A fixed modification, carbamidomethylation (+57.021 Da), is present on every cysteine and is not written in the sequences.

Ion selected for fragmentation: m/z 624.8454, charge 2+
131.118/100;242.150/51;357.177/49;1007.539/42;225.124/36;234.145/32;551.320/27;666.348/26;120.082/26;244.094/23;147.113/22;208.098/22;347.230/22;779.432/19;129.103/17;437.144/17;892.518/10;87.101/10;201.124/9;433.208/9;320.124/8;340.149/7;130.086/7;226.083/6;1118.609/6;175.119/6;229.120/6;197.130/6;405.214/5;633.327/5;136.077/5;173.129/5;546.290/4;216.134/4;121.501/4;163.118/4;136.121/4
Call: LQDLLDGFISK (99%)
Monoisotopic mass: 1247.6762 Da | Mass error: +0.1 ppm | Matched intensity: 70% | Cleavages seen: 8 of 10 | From protein: W2 domain-containing protein (SMACR_06459, A0A8S8ZMJ6) | Location: 87-97 | Organism: Sordaria macrospora | Precursor neutral mass: 1247.676 Da
Peak annotations: 120.082 is immonium F | 129.103 is y1-H2O | 130.086 is y1-NH3 | 147.113 is y1 | 173.129 is IS-CO internal | 201.124 is IS internal | 216.134 is y2-H2O | 225.124 is b2-NH3 | 229.120 is DL internal | 234.145 is y2 | 242.150 is b2 | 244.094 is QD internal | 320.124 is DGF internal | 340.149 is b3-NH3 | 347.230 is y3 | 357.177 is b3 | 405.214 is GFIS internal | 433.208 is LDGF internal | 551.320 is y5 | 666.348 is y6 | 779.432 is y7 | 892.518 is y8 | 1007.539 is y9

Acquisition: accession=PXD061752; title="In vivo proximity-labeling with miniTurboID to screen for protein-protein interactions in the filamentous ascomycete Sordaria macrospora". Taxon: Sordaria macrospora. Recorded for this sample: material: mycelium, biotin affinity-enriched proteins; medium: Biomalt maize medium. Digestion of the proteins employed trypsin. Instrument = Q Exactive HF. Multiply charged fragments may be listed at their singly charged m/z, since the data were charge-deconvoluted.